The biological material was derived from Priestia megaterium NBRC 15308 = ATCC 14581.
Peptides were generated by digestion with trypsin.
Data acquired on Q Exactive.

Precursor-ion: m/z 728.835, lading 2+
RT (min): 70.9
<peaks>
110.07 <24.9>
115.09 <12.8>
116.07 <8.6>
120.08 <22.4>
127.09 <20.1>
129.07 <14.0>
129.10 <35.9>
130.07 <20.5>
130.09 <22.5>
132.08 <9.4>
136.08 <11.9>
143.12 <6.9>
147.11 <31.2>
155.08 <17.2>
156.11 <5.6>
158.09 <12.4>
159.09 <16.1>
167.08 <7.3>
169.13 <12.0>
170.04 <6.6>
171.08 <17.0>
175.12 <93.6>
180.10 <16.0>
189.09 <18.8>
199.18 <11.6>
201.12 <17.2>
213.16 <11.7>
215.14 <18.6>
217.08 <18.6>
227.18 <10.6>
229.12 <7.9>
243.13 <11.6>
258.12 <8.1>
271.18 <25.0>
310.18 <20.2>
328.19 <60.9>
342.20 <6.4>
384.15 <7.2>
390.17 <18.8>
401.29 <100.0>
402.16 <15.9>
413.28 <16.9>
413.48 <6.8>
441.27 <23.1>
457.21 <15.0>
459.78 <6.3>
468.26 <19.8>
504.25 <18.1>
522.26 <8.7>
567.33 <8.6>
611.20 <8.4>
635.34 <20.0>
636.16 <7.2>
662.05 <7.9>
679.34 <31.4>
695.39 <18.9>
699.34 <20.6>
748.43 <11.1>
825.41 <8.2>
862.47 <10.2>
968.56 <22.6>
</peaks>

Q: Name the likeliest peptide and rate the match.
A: TDNAENLIEM(ox)YK [almost certain, 99%]

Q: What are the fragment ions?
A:
y1 147.11
y2 310.18
y3 457.21
y5 699.34
b2 217.08
b4 402.16
y1-H2O 129.10
y1-NH3 130.09
y4-CH4SO 522.26
y5-CH4SO 635.34
b4-H2O 384.15
a2 189.09
immonium Y 136.08

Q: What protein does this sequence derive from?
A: Glutamyl-tRNA(Gln) amidotransferase subunit A (gatA, A0A0B6ATW1), residues 333 to 344.

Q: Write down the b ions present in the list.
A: b2 and b4.

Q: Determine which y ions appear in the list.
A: y1, y2, y3 and y5.